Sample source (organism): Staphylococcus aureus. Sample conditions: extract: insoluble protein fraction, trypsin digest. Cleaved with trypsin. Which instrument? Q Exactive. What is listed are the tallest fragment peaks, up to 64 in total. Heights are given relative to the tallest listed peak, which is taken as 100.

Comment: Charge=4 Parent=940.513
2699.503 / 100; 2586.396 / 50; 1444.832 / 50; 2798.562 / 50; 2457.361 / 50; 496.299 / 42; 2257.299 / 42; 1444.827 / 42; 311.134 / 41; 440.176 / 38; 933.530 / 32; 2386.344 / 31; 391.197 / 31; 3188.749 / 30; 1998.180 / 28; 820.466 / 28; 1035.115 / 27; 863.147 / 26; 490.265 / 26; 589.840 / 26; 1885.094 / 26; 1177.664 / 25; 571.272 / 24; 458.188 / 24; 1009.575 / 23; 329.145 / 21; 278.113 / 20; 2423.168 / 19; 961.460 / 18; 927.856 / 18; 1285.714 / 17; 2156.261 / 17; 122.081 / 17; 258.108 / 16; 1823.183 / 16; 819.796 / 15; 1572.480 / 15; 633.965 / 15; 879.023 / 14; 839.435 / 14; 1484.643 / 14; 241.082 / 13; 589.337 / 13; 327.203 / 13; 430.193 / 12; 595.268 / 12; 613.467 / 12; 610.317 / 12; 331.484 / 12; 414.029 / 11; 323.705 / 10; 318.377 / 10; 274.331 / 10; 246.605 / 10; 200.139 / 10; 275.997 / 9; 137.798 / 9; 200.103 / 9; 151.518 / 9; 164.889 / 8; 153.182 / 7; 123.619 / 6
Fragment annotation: 496.299 [y4], 839.435 [y7], 1177.664 [y10], 589.337 [y10 2+], 1444.827 [y13], 879.023 [y16 2+], 1885.094 [y17], 1998.180 [y18], 1035.115 [y19 2+], 2156.261 [y20], 2257.299 [y21], 2386.344 [y22], 2457.361 [y23], 819.796 [y23 3+], 2586.396 [y24], 2699.503 [y25], 2798.562 [y26], 933.530 [y26 3+], 3188.749 [y29], 329.145 [b3], 458.188 [b4], 571.272 [b5], 961.460 [b8], 311.134 [b3-H2O], 440.176 [b4-H2O], 430.193 [a4], 200.103 [AQ internal], 258.108 [QE internal], 278.113 [YN internal], 327.203 [NIV internal], 391.197 [IYN internal], 490.265 [YNIV internal]
Putative peptide: EAQEIYNIVLEAETSAIQAIKPGIPLKDIDHIAR - 98%
PTMs: none | Monoisotopic mass: 3758.0254 Da | Bond coverage: 18 of 33 | Protein's organism: Staphylococcus aureus | Order not shown by the fragments: E1-Q3, Y6-I8, A19-K21, P22-I24, P25-K27, D28-D30, H31-R34